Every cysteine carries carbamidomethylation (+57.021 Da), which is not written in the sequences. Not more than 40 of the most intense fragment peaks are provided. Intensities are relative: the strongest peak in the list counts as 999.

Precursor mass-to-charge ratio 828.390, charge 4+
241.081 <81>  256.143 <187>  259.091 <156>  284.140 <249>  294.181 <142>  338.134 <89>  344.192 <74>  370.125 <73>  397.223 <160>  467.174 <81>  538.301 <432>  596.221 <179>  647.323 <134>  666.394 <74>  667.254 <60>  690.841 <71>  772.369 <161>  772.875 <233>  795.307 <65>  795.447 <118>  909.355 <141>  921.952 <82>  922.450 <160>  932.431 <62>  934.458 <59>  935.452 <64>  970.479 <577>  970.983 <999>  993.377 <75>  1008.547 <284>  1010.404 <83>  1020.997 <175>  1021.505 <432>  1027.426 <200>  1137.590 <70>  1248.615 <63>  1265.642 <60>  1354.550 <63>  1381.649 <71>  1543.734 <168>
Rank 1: QPEEEAENTK(gg)TPWLYDQEGGVEKPFFK
Confidence: fairly confident
Other candidates: none in contention
Monoisotopic mass: 3309.5466 Da | Bond coverage: 11 of 26 | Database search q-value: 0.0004 | Species: Mus musculus | Precursor neutral mass: 3309.531 Da | Residues whose order the peaks leave open: Q1-K10, W13-L14, G19-E22, P24-F25, F26-K27
Ions assigned: 294.18 [y2 +FK] | 538.30 [y4 +PF] | 666.39 [y5 +K] | 1008.55 [y9] | 1137.59 [y10 +E] | 1265.64 [y11 +Q] | 690.84 [y12 2+ +D] | 1543.73 [y13 +Y] | 772.37 [y13 2+] | 921.95 [y15 2+ +WL] | 970.48 [y16 2+ +P] | 647.32 [y16 3+] | 1021.00 [y17 2+ +T] | 1248.62 [y11-NH3] | 338.13 [b3-NH3] | 467.17 [b4-NH3] | 596.22 [b5-NH3] | 667.25 [b6-NH3] | 795.31 [b7-H2O] | 909.36 [b8-H2O] | 1010.40 [b9-H2O] | 241.08 [int(EE-H2O)] | 256.14 [int(PW-CO)] | 259.09 [int(EE)] | 284.14 [int(PW)] | 344.19 [int(TK(gg))] | 397.22 [int(PWL)] | 772.88 [y13 2+ 13C] | 922.45 [y15 2+ 13C] | 970.98 [y16 2+ 13C]

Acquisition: Biological source: Mus musculus. Sample details: material: macrophages; treatment: vehicle (PBS); extract: K-ε-GG ubiquitin remnant peptide enrichment. Protease: trypsin. Acquired on Q Exactive with HCD.